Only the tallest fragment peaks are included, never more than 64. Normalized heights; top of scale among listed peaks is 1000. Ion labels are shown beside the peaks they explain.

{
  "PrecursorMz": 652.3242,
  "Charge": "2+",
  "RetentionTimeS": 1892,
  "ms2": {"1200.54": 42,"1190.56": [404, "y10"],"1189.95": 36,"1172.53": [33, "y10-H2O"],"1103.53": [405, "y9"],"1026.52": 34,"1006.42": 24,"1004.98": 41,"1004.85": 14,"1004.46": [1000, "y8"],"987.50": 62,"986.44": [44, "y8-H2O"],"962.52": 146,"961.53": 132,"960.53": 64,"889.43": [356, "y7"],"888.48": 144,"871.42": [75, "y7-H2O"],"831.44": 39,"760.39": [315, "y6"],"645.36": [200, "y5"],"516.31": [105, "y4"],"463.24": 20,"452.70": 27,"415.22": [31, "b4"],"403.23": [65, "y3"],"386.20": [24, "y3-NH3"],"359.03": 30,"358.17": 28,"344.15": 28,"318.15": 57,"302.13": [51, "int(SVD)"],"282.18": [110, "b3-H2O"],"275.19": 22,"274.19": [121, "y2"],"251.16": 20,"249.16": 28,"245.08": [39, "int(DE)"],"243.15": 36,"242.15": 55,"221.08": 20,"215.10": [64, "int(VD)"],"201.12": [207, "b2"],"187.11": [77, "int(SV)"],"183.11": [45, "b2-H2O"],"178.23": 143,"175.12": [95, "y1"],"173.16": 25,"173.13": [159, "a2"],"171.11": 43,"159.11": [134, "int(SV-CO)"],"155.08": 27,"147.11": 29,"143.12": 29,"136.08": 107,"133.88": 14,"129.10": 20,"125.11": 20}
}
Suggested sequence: LSVDEDELEVR (0.99)
Elemental formula: C54H90N14O23
Calculated monoisotopic mass: 1302.6303 Da
Precursor error: +2.7 ppm
Backbone bonds with an ion: 10 of 10
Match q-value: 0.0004
From protein: Uncharacterized protein (I4F81_003334, A0ACC3BRW8)
Residues: 634-644
Measured neutral mass: 1302.634 Da
Residues the ladder does not order: none

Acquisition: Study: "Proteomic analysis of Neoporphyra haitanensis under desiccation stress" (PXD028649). The biological source of the sample is Pyropia haitanensis. Sample conditions: material: thalli; treatment: desiccation to 5% relative water content. The peptides come from proteins digested with trypsin. Instrument: Orbitrap Fusion Lumos (fragmentation by HCD).